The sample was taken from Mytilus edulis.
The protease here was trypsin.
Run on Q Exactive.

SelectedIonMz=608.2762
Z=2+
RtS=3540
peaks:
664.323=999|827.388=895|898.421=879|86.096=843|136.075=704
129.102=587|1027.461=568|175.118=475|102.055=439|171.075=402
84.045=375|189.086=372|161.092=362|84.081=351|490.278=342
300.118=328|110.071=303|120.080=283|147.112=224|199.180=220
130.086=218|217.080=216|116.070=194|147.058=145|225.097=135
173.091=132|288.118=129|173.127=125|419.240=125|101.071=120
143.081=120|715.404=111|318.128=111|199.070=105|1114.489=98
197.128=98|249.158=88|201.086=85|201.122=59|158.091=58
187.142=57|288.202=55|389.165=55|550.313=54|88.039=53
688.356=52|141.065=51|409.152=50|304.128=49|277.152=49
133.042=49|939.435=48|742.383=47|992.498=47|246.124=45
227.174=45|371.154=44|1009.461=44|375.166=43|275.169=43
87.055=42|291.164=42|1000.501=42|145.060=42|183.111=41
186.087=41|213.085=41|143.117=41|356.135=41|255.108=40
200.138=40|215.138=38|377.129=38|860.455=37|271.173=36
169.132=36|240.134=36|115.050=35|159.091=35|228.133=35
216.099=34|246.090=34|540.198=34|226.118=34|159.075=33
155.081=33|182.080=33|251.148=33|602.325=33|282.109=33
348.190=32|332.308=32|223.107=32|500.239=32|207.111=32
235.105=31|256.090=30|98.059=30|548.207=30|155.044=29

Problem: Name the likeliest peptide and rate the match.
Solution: TSEAYC[+71.0371]AMIR
Estimated probability: 0.90

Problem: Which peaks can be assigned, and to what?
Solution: 84.045: E-H2O immonium | 86.096: L/I immonium | 102.055: E immonium | 136.075: Y immonium | 158.091: y1-NH3 | 161.092: a2 | 171.075: b2-H2O | 173.091: int(EA-CO) | 175.118: y1 | 189.086: b2 | 199.070: int(SE-H2O) | 201.086: int(EA) | 207.111: int(AY-CO) | 217.080: int(SE) | 235.105: int(AY) | 246.090: int(C[+71.0371]A) | 271.173: y2-NH3 | 288.118: int(SEA) | 288.202: y2 | 300.118: b3-H2O | 318.128: b3 | 371.154: b4-H2O | 377.129: int(C[+71.0371]AM) | 389.165: b4 | 409.152: int(AYC[+71.0371]) | 419.240: y3 | 490.278: y4 | 664.323: y5 | 827.388: y6 | 898.421: y7 | 1009.461: y8-H2O | 1027.461: y8 | 1114.489: y9

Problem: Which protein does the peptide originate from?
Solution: Small ribosomal subunit protein mS39 (MEDL_55204, A0A8S3UPG8), residues 201 to 210.

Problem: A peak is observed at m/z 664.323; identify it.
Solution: m/z 664.323, ion y5, the last 5 residues (CAMIR), charge 1+.